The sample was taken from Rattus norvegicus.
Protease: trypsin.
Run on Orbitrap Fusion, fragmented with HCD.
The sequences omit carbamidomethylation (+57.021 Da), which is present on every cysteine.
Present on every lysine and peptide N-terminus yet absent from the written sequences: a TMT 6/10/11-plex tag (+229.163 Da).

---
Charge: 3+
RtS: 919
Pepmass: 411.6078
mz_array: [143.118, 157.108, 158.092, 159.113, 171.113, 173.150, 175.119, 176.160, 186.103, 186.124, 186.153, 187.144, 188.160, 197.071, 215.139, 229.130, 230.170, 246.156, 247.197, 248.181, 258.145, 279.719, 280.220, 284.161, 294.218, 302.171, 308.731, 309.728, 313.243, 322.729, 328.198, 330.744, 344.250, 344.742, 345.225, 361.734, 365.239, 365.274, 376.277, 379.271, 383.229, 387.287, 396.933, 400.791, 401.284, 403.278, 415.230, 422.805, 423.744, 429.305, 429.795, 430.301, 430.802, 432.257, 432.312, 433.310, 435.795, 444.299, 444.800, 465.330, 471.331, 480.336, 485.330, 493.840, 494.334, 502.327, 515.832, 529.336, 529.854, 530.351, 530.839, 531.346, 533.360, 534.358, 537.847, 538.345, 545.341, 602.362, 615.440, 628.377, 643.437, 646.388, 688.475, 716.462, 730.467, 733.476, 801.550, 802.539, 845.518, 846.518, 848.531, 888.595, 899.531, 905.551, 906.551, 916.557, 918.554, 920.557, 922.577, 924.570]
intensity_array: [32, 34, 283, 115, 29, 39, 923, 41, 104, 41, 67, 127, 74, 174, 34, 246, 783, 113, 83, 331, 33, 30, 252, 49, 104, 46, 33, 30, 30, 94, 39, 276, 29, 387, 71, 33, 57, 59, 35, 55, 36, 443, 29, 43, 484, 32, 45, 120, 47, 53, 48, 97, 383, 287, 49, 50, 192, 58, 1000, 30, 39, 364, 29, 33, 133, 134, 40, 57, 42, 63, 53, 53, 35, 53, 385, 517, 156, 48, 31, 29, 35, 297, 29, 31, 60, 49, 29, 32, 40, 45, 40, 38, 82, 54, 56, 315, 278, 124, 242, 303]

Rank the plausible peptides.
1. KTISVAR (confident)

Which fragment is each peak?
157.11,y1-H2O
158.09,y1-NH3
175.12,y1
229.13,y2-NH3
230.17,whole tag
246.16,y2
258.15,internal SVA
284.16,internal TIS-H2O
294.22,b1²⁺
302.17,internal TIS
328.20,y3-NH3
344.74,b2²⁺
345.23,y3
401.28,b3²⁺
415.23,y4-NH3
432.26,y4
435.80,b4-H2O²⁺
444.80,b4²⁺
485.33,b5-H2O²⁺
494.33,b5²⁺
529.85,b6²⁺
545.34,y5
628.38,y6-H2O
646.39,y6
688.48,b2
888.60,b4